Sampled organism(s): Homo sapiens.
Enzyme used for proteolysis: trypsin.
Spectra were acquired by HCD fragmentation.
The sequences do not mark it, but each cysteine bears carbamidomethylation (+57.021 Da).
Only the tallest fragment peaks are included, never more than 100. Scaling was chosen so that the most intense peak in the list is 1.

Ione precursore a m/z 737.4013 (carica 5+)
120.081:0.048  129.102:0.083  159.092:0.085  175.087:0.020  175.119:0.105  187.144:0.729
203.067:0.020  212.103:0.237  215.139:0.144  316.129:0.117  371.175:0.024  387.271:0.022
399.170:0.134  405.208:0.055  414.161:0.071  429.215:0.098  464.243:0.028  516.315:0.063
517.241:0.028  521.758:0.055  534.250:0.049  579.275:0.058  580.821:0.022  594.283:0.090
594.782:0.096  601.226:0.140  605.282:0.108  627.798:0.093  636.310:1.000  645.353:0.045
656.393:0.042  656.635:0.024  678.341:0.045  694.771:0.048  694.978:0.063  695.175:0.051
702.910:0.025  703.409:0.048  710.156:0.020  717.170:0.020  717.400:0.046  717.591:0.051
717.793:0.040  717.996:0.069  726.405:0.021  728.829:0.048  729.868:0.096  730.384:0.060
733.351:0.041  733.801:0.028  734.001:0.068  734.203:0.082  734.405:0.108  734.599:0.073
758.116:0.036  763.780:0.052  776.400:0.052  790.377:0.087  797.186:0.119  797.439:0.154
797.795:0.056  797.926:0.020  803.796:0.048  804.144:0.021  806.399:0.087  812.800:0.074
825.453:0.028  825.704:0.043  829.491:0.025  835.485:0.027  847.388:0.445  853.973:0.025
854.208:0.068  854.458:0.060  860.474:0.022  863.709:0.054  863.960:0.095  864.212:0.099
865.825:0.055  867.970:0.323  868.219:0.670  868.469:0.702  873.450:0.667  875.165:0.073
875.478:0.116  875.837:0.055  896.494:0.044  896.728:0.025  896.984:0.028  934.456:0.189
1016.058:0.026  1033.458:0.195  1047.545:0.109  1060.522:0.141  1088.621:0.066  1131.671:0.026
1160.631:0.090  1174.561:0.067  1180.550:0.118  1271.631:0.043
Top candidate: TLGNILKSKGWRRSSYVITTKIFWGGQAETER (90%)
Formula: C166H264N48O47; Calculated mass: 3681.9743 Da; Error: -1.1 ppm; Share of listed intensity explained: 24%; Bonds covered: 10 of 31; Species: Homo sapiens; Measured neutral mass: 3681.970 Da; Order taken from the database: T1-L2, G3-I22, T30-E31
Assigned peaks:
120.081	immonium F
159.092	immonium W
175.119	y1
187.144	a2
215.139	b2
405.208	y3
517.241	y9^2
534.250	y4
605.282	y5
733.351	y6
733.801	precursor-H2O^5
734.001	precursor-NH3^5
734.203	precursor-NH3^5 M+1
734.405	precursor-NH3^5 M+2
790.377	y7
847.388	y8
1033.458	y9
1180.550	y10